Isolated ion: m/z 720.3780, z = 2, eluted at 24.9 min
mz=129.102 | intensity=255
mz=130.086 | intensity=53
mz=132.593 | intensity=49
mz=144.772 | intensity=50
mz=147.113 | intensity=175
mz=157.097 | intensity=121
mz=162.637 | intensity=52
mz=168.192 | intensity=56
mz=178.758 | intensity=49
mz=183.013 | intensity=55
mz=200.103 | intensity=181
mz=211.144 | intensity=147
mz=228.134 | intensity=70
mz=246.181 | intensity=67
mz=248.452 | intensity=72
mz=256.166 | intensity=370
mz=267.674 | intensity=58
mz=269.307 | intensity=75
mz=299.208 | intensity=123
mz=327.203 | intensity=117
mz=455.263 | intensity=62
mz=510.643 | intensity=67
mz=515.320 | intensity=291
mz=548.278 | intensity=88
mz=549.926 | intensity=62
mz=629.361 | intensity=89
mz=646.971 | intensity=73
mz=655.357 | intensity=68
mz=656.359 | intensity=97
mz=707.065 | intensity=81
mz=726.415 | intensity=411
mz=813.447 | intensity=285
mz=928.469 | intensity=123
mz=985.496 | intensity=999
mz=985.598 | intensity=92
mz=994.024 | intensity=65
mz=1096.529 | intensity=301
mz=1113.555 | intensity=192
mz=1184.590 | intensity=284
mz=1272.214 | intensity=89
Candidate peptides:
1. VGVAQGDSPNPSAIK, probability 99%
Error: -0.1 ppm; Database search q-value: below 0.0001; Species: Flavobacterium johnsoniae; Order not shown by the fragments: V1-G2, P11-I14
Ions assigned: y10 = 985.496; y7 = 726.415; b3 = 256.166; y11-NH3 = 1096.529; y5 = 515.320; y8 = 813.447; y12 = 1184.590; a2 = 129.102; y11 = 1113.555; AQ internal = 200.103; y1 = 147.113; a4 = 299.208; y9 = 928.469; b2 = 157.097; b4 = 327.203; y6 = 629.361; y11-H2O++ = 548.278; GVA internal = 228.134; b5 = 455.263; y1-NH3 = 130.086

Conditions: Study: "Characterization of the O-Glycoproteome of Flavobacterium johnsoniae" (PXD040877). Sampled organism(s): Flavobacterium johnsoniae UW101. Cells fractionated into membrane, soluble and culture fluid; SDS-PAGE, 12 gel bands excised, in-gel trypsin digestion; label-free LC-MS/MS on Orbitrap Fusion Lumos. Sample conditions: strain: UW101; extract: SDS-PAGE gel bands, trypsin digest. The sample was digested using trypsin. Mass spectrometer used: Orbitrap Fusion Lumos.